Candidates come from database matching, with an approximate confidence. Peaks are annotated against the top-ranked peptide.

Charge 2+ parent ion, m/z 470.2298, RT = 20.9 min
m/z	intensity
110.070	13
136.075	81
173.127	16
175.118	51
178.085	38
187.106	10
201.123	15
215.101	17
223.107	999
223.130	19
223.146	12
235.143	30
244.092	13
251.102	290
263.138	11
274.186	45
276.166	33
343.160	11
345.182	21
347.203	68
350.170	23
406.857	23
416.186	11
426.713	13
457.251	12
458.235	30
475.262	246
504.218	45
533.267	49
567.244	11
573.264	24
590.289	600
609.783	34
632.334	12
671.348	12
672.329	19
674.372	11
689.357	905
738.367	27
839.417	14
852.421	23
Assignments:
175.118: y1 +R
276.166: y2 +T
347.203: y3 +A
475.262: y4 +Q
590.289: y5 +D
689.357: y6 +V
345.182: y6^2
852.421: y7 +Y
426.713: y7^2
251.102: b2 +SY
350.170: b3 +V
457.251: y4-H2O
458.235: y4-NH3
573.264: y5-NH3
671.348: y6-H2O
672.329: y6-NH3
223.107: a2
187.106: VD-CO internal
215.101: VD internal
235.143: YV-CO internal
244.092: DQ internal
263.138: YV internal
343.160: VDQ internal
136.075: immonium Y
Candidate sequences:
1. SYVDQATR, probability 0.99
PTMs: none
Chemical formula: C39H62N12O15
Theoretical neutral mass: 938.4458 Da
Bonds covered: 7 of 7
Measured neutral mass: 938.445 Da
Cleavage: one end was not made by the enzyme
Residues the ladder does not order: none

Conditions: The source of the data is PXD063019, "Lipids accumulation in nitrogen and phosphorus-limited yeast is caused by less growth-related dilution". Organisms in this study: Yarrowia lipolytica and Rhodotorula toruloides. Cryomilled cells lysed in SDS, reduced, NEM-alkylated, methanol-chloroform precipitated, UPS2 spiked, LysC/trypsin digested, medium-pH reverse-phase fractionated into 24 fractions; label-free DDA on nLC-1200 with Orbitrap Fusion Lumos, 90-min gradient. Digested with trypsin. The technique used to fragment the peptides was HCD.